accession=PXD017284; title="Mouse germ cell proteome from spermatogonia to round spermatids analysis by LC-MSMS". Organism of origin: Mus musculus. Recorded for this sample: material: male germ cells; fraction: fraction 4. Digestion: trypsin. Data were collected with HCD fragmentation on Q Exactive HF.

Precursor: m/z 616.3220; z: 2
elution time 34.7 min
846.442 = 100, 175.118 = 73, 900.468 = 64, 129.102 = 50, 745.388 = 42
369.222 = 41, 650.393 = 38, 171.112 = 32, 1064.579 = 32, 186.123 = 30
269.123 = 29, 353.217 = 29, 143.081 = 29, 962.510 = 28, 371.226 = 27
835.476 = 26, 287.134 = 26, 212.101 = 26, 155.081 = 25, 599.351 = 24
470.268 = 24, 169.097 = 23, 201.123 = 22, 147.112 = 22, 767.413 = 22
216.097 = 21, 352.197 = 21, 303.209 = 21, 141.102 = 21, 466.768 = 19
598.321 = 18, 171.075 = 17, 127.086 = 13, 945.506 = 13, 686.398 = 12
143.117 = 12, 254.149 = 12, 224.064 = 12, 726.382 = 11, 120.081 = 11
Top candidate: ATNVTFQTPPR 0.99
PTMs: none
Precursor mass error: -5.1 ppm
Explained intensity: 38%
Bonds covered: 7 of 10
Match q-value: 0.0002
Protein: Transforming acidic coiled-coil-containing protein 3 (Tacc3, Q9JJ11)
Peak identities: 120.08 -> imm(F), 155.08 -> b2-H2O, 175.12 -> y1, 269.12 -> b3-H2O, 287.13 -> b3, 352.20 -> y3-NH3, 369.22 -> y3, 470.27 -> y4, 598.32 -> y5, 745.39 -> y6, 846.44 -> y7, 945.51 -> y8